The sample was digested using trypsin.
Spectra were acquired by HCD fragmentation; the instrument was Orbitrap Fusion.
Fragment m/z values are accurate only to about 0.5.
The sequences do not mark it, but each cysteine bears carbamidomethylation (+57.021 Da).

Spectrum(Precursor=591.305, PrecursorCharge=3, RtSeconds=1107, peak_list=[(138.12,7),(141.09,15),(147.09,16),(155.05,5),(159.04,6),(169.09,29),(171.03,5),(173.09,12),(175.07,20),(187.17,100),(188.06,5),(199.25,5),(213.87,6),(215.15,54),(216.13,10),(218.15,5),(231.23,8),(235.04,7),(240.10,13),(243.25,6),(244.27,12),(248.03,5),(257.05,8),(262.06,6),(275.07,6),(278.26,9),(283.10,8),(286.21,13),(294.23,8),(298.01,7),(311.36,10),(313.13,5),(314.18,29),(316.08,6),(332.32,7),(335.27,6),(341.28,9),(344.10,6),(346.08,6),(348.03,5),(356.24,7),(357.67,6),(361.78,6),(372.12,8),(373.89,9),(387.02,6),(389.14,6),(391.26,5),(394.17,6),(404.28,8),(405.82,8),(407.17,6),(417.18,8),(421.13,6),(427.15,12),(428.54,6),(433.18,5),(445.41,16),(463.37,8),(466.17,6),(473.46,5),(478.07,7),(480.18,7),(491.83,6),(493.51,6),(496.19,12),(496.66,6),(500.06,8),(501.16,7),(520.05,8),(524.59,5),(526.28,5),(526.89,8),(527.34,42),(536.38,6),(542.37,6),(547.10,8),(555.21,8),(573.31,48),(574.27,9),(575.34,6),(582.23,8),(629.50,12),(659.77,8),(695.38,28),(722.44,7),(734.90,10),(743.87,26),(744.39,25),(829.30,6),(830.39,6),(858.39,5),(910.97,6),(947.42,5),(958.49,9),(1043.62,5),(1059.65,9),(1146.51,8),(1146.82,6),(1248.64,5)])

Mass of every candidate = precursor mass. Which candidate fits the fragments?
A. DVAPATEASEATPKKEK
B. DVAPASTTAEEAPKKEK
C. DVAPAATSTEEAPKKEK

Option C: DVAPAATSTEEAPKKEK. Compare the matched b and y ions: 12 for A, 12 for B and 15 for C.

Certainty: very strong, 99%
Fragment annotation:
* 147.09 = y1
* 187.17 = a2
* 215.15 = b2
* 286.21 = b3
* 404.28 = y3
* 520.05 = y15+++
* 573.31 = y10++
* 629.50 = y5
* 659.77 = y12++
* 695.38 = y13++ or b8-H2O
* 734.90 = y14-H2O++
* 743.87 = y14++
* 958.49 = y8
* 1059.65 = y9
* 1146.51 = y10